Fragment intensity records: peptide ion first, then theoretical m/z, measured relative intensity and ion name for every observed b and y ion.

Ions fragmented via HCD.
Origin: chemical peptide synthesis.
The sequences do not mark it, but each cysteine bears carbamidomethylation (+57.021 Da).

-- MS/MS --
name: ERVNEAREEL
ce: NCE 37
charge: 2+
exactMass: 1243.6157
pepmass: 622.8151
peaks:
> 557.27/100 <b9++>
> 558.29/92 <y9++>
> 959.48/91 <y8>
> 617.33/87 <y5>
> 860.41/81 <y7>
> 628.30/74 <b5>
> 428.23/42 <b7++>
> 492.75/33 <b8++>
> 132.10/30 <y1>
> 286.15/26 <b2>
> 699.34/24 <b6>
> 746.37/19 <y6>

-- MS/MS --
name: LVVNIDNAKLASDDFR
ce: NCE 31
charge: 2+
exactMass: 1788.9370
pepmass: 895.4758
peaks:
> 322.19/100 <y2>
> 213.16/55 <b2>
> 1251.60/48 <y11>
> 823.39/43 <y7>
> 710.31/36 <y6>
> 789.40/34 <y14++>
> 1136.57/29 <y10>
> 951.49/27 <y8>
> 426.27/23 <b4>
> 739.87/20 <y13++>
> 639.27/19 <y5>
> 437.21/17 <y3>
> 1022.53/16 <y9>
> 1478.72/14 <y13>
> 312.23/12 <b3>
> 1364.68/12 <y12>
> 175.12/11 <y1>
> 839.46/10 <b8>
> 539.36/8 <b5>
> 682.84/7 <y12++>
> 1468.76/7 <b14>
> 626.30/6 <y11++>
> 1080.64/6 <b10>
> 838.93/5 <y15++>
> 654.38/3 <b6>
> 1577.79/3 <y14>
> 552.24/2 <y4>
> 1151.68/2 <b11>

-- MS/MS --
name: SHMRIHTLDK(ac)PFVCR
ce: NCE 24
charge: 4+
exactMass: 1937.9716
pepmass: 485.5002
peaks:
> 631.33/100 <b10++>
> 434.22/56 <y3>
> 678.34/46 <y5>
> 339.67/38 <y5++>
> 581.29/24 <y4>
> 335.15/21 <y2>
> 546.27/21 <b9++>
> 421.22/17 <b10+++>
> 453.57/8 <b11+++>
> 753.39/8 <b12++>
> 432.22/4 <b7++>
> 488.76/4 <b8++>
> 762.38/4 <b6>
> 175.12/3 <y1>
> 225.10/2 <b2>
> 1091.54/2 <b9>
> 217.61/1 <y3++>
> 625.32/1 <b5>
> 679.85/1 <b11++>

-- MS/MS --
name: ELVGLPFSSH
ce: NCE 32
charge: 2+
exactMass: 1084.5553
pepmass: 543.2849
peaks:
> 574.26/100 <y5>
> 744.37/31 <y7>
> 243.13/27 <b2>
> 843.44/21 <y8>
> 330.14/17 <y3>
> 156.08/15 <y1>
> 287.63/12 <y5++>
> 243.11/11 <y2>
> 477.21/7 <y4>
> 399.22/5 <b4>
> 687.35/4 <y6>
> 342.20/2 <b3>

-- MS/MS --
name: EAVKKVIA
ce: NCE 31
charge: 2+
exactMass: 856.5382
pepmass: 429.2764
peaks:
> 201.09/100 <b2>
> 203.14/92 <y2>
> 558.40/73 <y5>
> 364.76/60 <y7++>
> 655.41/55 <b6>
> 430.30/35 <y4>
> 329.24/32 <y6++>
> 556.35/25 <b5>
> 657.47/25 <y6>
> 384.75/18 <b7++>
> 428.25/12 <b4>
> 300.16/10 <b3>
> 302.21/8 <y3>

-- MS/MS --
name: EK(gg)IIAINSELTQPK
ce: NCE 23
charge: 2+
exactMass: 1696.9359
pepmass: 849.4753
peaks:
> 1100.59/100 <y10>
> 1213.68/91 <y11>
> 916.47/67 <y8>
> 1326.76/62 <y12>
> 485.27/52 <b3>
> 1029.56/47 <y9>
> 244.17/39 <y2>
> 372.19/36 <b2>
> 598.36/25 <b4>
> 782.48/24 <b6>
> 669.39/15 <b5>
> 1454.78/14 <b12>
> 802.43/12 <y7>
> 473.27/9 <y4>
> 784.95/7 <y13++>
> 586.36/5 <y5>
> 896.52/5 <b7>
> 1225.68/5 <b10>
> 715.40/4 <y6>
> 147.11/2 <y1>

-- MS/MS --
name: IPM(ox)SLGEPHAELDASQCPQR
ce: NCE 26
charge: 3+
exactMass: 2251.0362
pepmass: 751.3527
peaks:
> 754.85/100 <y13++>
> 589.78/33 <b11++>
> 947.94/29 <y17++>
> 961.42/29 <y8>
> 744.36/27 <b7>
> 1021.46/27 <y18++>
> 847.88/25 <y15++>
> 846.39/21 <y7>
> 489.74/19 <b9++>
> 703.83/19 <b13++>
> 775.35/19 <y6>
> 1074.50/17 <y9>
> 1274.58/17 <y11>
> 400.23/15 <y3>
> 646.32/15 <b12++>
> 525.26/12 <b10++>
> 560.26/12 <y4>
> 1203.54/12 <y10>
> 739.35/10 <b14++>
> 211.14/8 <b2>
> 558.30/8 <b5>
> 688.32/8 <y5>
> 904.42/8 <y16++>
> 1069.98/8 <y19++>
> 175.12/6 <y1>
> 706.32/6 <y12++>
> 445.21/4 <b4>
> 846.90/4 <b16++>
> 926.91/4 <b17++>

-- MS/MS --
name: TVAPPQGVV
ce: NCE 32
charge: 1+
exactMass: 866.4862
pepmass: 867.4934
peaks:
> 596.34/100 <y6>
> 499.29/12 <y5>
> 667.38/7 <y7>
> 750.41/3 <b8>
> 201.12/2 <b2>
> 651.35/2 <b7>
> 272.16/1 <b3>
> 369.21/1 <b4>
> 594.32/1 <b6>

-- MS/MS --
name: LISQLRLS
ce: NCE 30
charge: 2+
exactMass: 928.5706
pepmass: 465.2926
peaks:
> 703.41/100 <y6>
> 227.18/15 <b2>
> 816.49/11 <y7>
> 488.32/9 <y4>
> 616.38/8 <y5>
> 375.24/4 <y3>
> 106.05/3 <y1>
> 711.45/3 <b6>
> 219.13/2 <y2>
> 314.21/2 <b3>

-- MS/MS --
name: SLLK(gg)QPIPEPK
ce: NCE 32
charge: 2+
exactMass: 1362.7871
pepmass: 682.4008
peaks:
> 470.26/100 <y4>
> 244.17/92 <y2>
> 680.40/90 <y6>
> 201.12/37 <b2>
> 1050.59/34 <y8>
> 808.46/23 <y7>
> 1163.68/16 <y9>
> 147.11/14 <y1>
> 525.80/14 <y8++>
> 582.34/14 <y9++>
> 894.54/12 <b7>
> 684.40/11 <b5>
> 556.35/10 <b4>
> 314.21/6 <b3>
> 583.34/4 <y5>
> 1120.64/4 <b9>